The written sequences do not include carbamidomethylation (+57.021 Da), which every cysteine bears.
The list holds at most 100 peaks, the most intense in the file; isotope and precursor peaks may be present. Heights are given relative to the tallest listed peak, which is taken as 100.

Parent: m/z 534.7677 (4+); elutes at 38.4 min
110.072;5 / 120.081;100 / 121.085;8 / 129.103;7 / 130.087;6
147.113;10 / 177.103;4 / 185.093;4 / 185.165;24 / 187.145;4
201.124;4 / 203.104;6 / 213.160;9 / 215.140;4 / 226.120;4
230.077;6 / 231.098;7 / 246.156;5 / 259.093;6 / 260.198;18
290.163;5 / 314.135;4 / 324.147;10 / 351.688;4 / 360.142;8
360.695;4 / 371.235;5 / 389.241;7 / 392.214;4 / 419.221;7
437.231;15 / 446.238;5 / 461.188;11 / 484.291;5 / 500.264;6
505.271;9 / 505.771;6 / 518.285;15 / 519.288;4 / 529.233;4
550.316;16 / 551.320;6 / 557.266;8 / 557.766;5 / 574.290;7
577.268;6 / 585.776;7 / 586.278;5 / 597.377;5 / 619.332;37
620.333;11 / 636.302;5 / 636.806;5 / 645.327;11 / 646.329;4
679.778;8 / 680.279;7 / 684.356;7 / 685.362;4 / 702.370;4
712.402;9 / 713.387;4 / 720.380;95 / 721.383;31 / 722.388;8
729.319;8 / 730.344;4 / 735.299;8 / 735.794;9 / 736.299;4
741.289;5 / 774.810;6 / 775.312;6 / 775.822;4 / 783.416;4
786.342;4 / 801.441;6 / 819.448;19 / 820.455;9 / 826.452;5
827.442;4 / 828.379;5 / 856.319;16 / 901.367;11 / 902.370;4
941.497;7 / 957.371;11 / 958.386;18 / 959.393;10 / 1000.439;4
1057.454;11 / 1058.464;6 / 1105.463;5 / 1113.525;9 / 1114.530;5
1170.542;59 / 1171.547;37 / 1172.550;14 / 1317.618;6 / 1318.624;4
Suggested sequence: IVDRIDNDGDGFVTTEELK, high
PTMs: none; Formula: C91H146N24O35; Calculated monoisotopic mass: 2135.0382 Da; Precursor error: +1.6 ppm; Matched intensity: 66%; Backbone bonds with an ion: 14 of 18; Taxon: Homo sapiens; Precursor neutral mass: 2135.042 Da; Stretches of unproven order: I1-V2, D3-R4, D8-D10
Fragment annotation:
  120.081 immonium F
  121.085 immonium F isotope
  129.103 y1-H2O
  130.087 y1-NH3
  147.113 y1
  185.093 internal TT-H2O
  185.165 a2
  201.124 internal VT
  203.104 internal TT
  213.160 b2
  230.077 internal DN
  231.098 internal TE
  259.093 internal EE
  260.198 y2
  351.688 y6-H2O(2+)
  360.142 internal TEE
  360.695 y6(2+)
  371.235 y3-H2O
  389.241 y3
  461.188 internal TTEE
  484.291 b4
  518.285 y4
  519.288 y4 isotope
  557.266 b10(2+)
  557.766 b10(2+) isotope
  577.268 b11-NH3(2+)
  585.776 b11(2+)
  586.278 b11(2+) isotope
  597.377 b5
  619.332 y5
  620.333 y5 isotope
  702.370 y6-H2O
  712.402 b6
  720.380 y6
  721.383 y6 isotope
  722.388 y6 2nd isotope
  801.441 y7-H2O
  819.448 y7
  820.455 y7 isotope
  826.452 b7
  1113.525 b10
  1114.530 b10 isotope
  1170.542 b11
  1171.547 b11 isotope
  1172.550 b11 2nd isotope
  1317.618 b12
  1318.624 b12 isotope

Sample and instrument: The origin of the sample is Homo sapiens. The proteins were cleaved with trypsin. Fragment ions were generated by HCD.